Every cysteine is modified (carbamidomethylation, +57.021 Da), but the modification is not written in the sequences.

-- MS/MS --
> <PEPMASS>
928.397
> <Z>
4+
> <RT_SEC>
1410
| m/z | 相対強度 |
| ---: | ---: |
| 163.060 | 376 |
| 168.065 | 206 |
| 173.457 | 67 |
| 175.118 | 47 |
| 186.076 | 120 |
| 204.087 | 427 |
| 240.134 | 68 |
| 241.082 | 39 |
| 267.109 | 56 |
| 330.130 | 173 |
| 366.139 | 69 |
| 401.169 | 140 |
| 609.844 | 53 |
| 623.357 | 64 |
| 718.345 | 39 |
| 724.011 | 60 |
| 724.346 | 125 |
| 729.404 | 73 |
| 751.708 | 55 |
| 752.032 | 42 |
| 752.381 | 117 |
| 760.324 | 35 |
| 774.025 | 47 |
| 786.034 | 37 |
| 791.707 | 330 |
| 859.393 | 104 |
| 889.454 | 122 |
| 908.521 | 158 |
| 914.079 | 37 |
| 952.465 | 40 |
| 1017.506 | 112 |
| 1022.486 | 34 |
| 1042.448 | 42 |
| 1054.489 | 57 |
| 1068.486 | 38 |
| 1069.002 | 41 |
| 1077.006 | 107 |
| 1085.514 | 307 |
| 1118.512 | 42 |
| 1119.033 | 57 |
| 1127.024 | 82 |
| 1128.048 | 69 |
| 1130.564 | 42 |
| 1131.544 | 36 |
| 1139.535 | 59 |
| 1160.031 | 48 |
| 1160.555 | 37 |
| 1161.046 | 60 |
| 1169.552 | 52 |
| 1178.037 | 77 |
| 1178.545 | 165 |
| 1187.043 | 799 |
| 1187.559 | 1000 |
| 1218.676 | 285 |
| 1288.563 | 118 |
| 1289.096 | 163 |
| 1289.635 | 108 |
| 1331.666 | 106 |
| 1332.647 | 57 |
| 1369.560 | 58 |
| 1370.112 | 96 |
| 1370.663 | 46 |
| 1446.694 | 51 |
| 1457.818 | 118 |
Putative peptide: HEN[+1540.5285]NTKDNSIQHEFSLTR
Conf.: 90%
Mods: an N-glycan of composition HexNAc2Hex7 on N3; Calculated mass: 3709.5484 Da; Backbone bonds with an ion: 8 of 17; Protein match: Thy-1 membrane glycoprotein (Thy1, P01831); Organism: Mus musculus; Residues whose order the peaks leave open: H1-E2, N3-K6, N8-I10, F14-T17
Fragment matches: y1 175.118, y5 623.357, y6 752.381, y7 889.454, y8 1017.506, y11 1331.666, y12 1446.694, y16++ 952.465, b2 267.109, b6 724.346, HexNAc-2H2O 168.065, HexNAc-H2O 186.076, HexNAc 204.087, HexHexNAc 366.139, Y0+++ 724.011, Y1+++ 791.707, Y2+++ 859.393, Y0++ 1085.514, Y1++ 1187.043

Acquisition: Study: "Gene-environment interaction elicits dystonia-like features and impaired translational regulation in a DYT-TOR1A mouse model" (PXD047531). Sampled organism(s): Mus musculus. Tissue lysed in RIPA buffer, acetone precipitated, reduced and alkylated, separated by SDS-PAGE, each lane cut into 15 slices and digested in-gel with trypsin; nanoLC-MS/MS on Orbitrap Fusion, 30 min C18 gradient, HCD, data-dependent label-free acquisition. Sample details: material: cerebral cortex; treatment: naive (no nerve injury); fraction: 5. Proteolytic enzyme: trypsin. MS2 spectra: HCD, acquired on Orbitrap Fusion.